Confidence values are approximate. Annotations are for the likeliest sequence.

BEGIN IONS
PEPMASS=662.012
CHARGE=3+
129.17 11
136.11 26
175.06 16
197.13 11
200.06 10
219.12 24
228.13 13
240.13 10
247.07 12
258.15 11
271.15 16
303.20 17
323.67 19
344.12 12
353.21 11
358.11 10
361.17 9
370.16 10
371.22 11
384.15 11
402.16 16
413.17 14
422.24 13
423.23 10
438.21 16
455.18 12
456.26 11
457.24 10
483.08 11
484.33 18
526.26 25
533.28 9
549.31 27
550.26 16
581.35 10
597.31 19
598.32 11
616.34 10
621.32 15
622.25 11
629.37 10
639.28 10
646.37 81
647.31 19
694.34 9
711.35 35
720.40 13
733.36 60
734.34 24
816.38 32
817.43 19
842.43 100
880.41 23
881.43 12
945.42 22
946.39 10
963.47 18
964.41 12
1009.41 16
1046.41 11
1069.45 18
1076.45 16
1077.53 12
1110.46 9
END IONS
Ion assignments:
175.06,y1 +R
303.20,y2 +Q
402.16,y3 +V
549.31,y4 +F
646.37,y5 +P
323.67,y5 2+
733.36,y6 +S
880.41,y7 +M(+15.99)
1009.41,y8 +E
1110.46,y9 +T
258.15,b2 +KE
371.22,b3 +L
484.33,b4 +I
597.31,b5 +I
711.35,b6 +N
240.13,b2-H2O
353.21,b3-H2O
694.34,y11 2+ or b6-NH3
136.11,imm. Y
647.31,y5 iso1
734.34,y6 iso1
881.43,y7 iso1
Peptide: KELIINYTEM(+15.99)SPFVQR, 0.99
Modified residues: oxidation on M10
Molecular formula: C89H142N22O27S
Matched intensity: 43%
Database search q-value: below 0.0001
Protein match: Phycobilisome linker polypeptide (Tery_0999, Q117E7)
Residues: 248-263
Order not fixed by the main ion series: K1-E2

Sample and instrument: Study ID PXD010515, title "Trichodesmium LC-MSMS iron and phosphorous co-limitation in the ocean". Source species: Trichodesmium erythraeum IMS101. The sample: strain: IMS101. Enzymatic digestion was performed using trypsin. Run on Orbitrap Fusion. MS2 resolution: low (0.5 m/z tolerance).